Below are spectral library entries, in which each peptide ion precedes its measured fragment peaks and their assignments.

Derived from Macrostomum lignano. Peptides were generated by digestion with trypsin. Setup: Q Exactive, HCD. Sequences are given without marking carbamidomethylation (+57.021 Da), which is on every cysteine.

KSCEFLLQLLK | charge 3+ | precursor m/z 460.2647
101.006, 4
101.071, 8 = immonium Q
102.055, 7 = immonium E
103.021, 8
103.039, 16
111.081, 7
113.096, 14
115.021, 6
116.071, 4
118.998, 6
120.081, 100 = immonium F
123.117, 5
125.096, 4
127.058, 4
129.073, 15
129.102, 28 = y1-H2O
130.086, 14 = y1-NH3
131.070, 4
131.118, 7
133.086, 26
134.993, 7
135.080, 5
136.076, 36
143.118, 4
147.047, 5
147.113, 32 = y1
155.118, 4
160.043, 13
166.050, 34
167.055, 5
175.119, 6
176.020, 17
177.112, 10
178.053, 77
183.102, 2
191.056, 6
194.030, 7
196.144, 8
197.128, 9
198.124, 3 = b2-H2O
199.180, 8
202.952, 10
210.025, 32
212.021, 8
212.041, 10
214.155, 6
216.123, 8
216.134, 4 = b2
222.112, 16
224.139, 7
225.123, 5
227.175, 4
231.149, 4
239.149, 5
242.150, 43
244.154, 12
244.165, 4
246.159, 10
248.070, 8
248.940, 5
249.097, 7
249.161, 8
249.196, 5
250.141, 4
250.163, 10
260.197, 20 = y2
286.103, 5
290.079, 6
290.196, 6
316.153, 7
337.223, 4
344.168, 4
355.120, 4
355.233, 26 = int LLQ
358.154, 4 = b3-H2O
360.191, 12
361.195, 37
373.281, 14 = y3
376.166, 7 = b3
377.112, 10 = int SCE
386.181, 6
398.036, 5
398.177, 5
404.191, 4
437.148, 9 = int CEF
468.318, 5 = int LLQL
483.328, 8 = y4-H2O
484.311, 12 = y4-NH3
487.198, 6 = b4-H2O
501.339, 16 = y4
505.206, 19 = b4
524.180, 5 = int SCEF
614.422, 33 = y5
624.279, 6 = a5
634.266, 7 = b5-H2O
652.275, 26 = b5
727.507, 6 = y6
737.362, 5 = a6
747.351, 4 = b6-H2O
765.359, 12 = b6
How sure: almost certain

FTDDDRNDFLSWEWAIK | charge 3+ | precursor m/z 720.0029
101.072, 1
102.056, 2 = immonium E
103.055, 5
104.053, 1
110.072, 2
115.087, 1
120.081, 100 = immonium F
129.103, 8 = y1-H2O
130.065, 12
130.087, 7 = y1-NH3
132.081, 3
133.061, 16
136.076, 10
143.082, 2
147.113, 13 = y1
157.134, 2 = int AI-CO
159.092, 28 = immonium W
173.129, 3 = int LS-CO
175.119, 2
176.107, 28
185.129, 2 = int AI
186.092, 4
187.072, 4
187.087, 2
187.144, 2
201.124, 3 = int LS
204.098, 5
209.055, 11
209.068, 2
215.140, 2
217.082, 1 = int TD
221.129, 21 = a2
229.119, 1
231.113, 2 = b2-H2O
231.171, 2
233.165, 1
235.108, 1
235.145, 2
242.187, 2 = y2-H2O
246.124, 4 = int SW-CO
249.124, 9 = b2
258.124, 5 = int WA
260.197, 9 = y2
263.140, 2
274.119, 5 = int SW
275.136, 2
298.120, 1 = int WE-H2O
316.130, 5 = int WE
323.175, 2
331.234, 7 = y3
369.155, 2
377.182, 3
387.166, 3 = int DDR
403.161, 4 = int SWE
490.194, 2 = b8 2+
501.205, 2 = int DDRN
502.209, 2 = int WEW
517.314, 9 = y4
535.271, 2
549.729, 5
563.262, 2
573.248, 2 = int WEWA
589.244, 2 = int SWEW
616.235, 2
642.269, 2
646.357, 6 = y5
660.278, 3
676.348, 2
731.261, 5
748.292, 1
832.309, 5
832.435, 6 = y6
840.417, 2 = y13 2+
878.334, 2
919.468, 12 = y7
955.440, 5 = y15 2+
979.378, 13 = b8
991.414, 2
1005.967, 3 = y16 2+
1016.489, 2
1032.550, 4 = y8
1092.464, 2
1126.446, 8 = b9
1239.529, 2 = b10
1393.560, 3
1494.614, 2
1650.688, 1
How sure: almost certain

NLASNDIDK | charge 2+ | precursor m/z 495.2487
101.071, 4
102.055, 5
110.072, 8
112.087, 2
115.021, 2
120.081, 2
127.050, 2
129.102, 22 = y1-H2O
130.086, 11 = y1-NH3
136.076, 6
138.091, 3
141.066, 2
141.102, 11
143.118, 6
147.113, 16 = y1
153.066, 2
153.102, 6
155.118, 20
157.097, 2
157.134, 4
158.092, 4
159.076, 4
160.043, 3
167.093, 3
169.097, 3
169.133, 3
171.113, 2
175.119, 19
176.020, 2
178.053, 19
181.061, 9
181.097, 3
183.113, 26
185.092, 3
185.128, 2
186.124, 3
187.144, 2
197.128, 3
199.071, 17
199.107, 2
199.180, 14
200.139, 100 = a2
201.123, 5
202.082, 3
204.134, 2
210.025, 5
211.108, 5 = b2-NH3
213.087, 2
215.139, 2
216.134, 2
226.119, 4
227.175, 2
228.098, 2
228.134, 21 = b2
229.119, 3
230.077, 4
237.123, 2
240.134, 5
243.655, 9
244.129, 4 = y2-H2O
256.092, 4
262.139, 20 = y2
263.653, 8
265.118, 5
272.171, 5
273.119, 2 = int ASN
276.167, 3
282.145, 6 = b3-NH3
285.174, 4
288.203, 5
299.171, 5 = b3
317.109, 11 = int SND
324.191, 2
343.125, 2
349.171, 3
370.136, 3
375.223, 11 = y3
388.146, 19 = int ASND
389.250, 8
399.234, 3
443.219, 3
456.208, 3
473.235, 4
478.223, 2
486.239, 2 = prec-H2O 2+
486.303, 14
490.250, 5 = y4
501.231, 3
511.214, 2
526.298, 5
569.341, 2
595.307, 2
604.294, 4 = y5
670.387, 2
691.325, 17 = y6
744.352, 3 = y7-H2O
762.362, 33 = y7
781.421, 2
798.447, 3
885.432, 4
How sure: almost certain